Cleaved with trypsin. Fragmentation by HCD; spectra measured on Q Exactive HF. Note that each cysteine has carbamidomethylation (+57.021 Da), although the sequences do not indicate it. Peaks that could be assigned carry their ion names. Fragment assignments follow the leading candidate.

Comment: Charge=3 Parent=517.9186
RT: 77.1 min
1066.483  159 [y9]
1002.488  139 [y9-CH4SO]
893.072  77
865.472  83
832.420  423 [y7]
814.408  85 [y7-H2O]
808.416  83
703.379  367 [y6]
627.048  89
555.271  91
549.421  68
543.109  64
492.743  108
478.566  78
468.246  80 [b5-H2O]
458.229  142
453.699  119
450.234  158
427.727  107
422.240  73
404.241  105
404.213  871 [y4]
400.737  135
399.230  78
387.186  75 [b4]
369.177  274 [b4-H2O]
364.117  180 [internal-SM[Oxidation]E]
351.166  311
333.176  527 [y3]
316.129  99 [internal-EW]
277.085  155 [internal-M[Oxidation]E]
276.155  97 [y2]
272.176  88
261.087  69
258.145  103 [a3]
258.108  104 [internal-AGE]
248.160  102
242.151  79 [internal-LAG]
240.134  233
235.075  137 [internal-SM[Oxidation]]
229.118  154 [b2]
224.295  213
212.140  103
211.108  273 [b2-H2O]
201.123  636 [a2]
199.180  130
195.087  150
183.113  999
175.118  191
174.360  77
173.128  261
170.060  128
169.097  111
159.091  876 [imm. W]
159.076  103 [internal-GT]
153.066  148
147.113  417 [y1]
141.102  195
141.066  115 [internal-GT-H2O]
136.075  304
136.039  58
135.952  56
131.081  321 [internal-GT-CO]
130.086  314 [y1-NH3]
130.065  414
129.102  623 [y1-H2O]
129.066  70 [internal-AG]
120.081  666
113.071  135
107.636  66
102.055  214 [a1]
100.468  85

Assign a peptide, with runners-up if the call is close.
1. EVGTVSM[Oxidation]EWLAGEK [firm, 99%]

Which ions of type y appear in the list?
y1, y2, y3, y4, y6, y7 and y9.